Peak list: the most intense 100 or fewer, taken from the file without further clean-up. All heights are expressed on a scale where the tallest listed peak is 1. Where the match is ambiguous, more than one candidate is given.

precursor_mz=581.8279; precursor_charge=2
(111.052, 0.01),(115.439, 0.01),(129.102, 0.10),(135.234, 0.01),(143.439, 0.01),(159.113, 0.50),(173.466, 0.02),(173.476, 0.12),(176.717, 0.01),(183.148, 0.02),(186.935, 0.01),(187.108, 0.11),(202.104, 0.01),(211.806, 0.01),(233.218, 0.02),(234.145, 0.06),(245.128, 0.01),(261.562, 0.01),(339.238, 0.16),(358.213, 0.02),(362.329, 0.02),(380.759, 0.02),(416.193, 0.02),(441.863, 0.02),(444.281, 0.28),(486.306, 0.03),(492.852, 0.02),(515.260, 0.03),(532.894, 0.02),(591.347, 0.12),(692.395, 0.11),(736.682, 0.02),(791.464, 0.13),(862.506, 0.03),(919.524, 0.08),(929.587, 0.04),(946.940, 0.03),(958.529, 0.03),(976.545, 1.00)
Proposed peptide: SVGGAVTFPLKS, probability 99%
Modified residues: none | Molecular formula: C53H87N13O16 | Theoretical neutral mass: 1161.6394 Da | Explained intensity: 81% | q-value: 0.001 | Protein match: SLAM family member 7 (SLAMF7, Q9NQ25) | Measured neutral mass: 1161.641 Da | Stretches of unproven order: S1-V2, P9-L10, K11-S12
Matched peaks: 976.55 (y10), 159.11 (a2), 444.28 (y4), 339.24 (int(PLK)), 791.46 (y7), 591.35 (y5), 692.40 (y6), 187.11 (b2), 919.52 (y9), 234.15 (y2), 486.31 (int(FPLK)), 862.51 (y8), 958.53 (y10-H2O), 358.21 (int(FPL)), 245.13 (int(FP))

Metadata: Sample source (organism): Homo sapiens. Conditions of this sample: material: B lymphoblastoid cells (EBV-transformed), HLA-DQ8 immunopurified peptides; extract: anti-HLA-DQ immunoaffinity, acid elution. The analysis was done without digesting the sample with a protease. What were the spectra measured on? Orbitrap Fusion.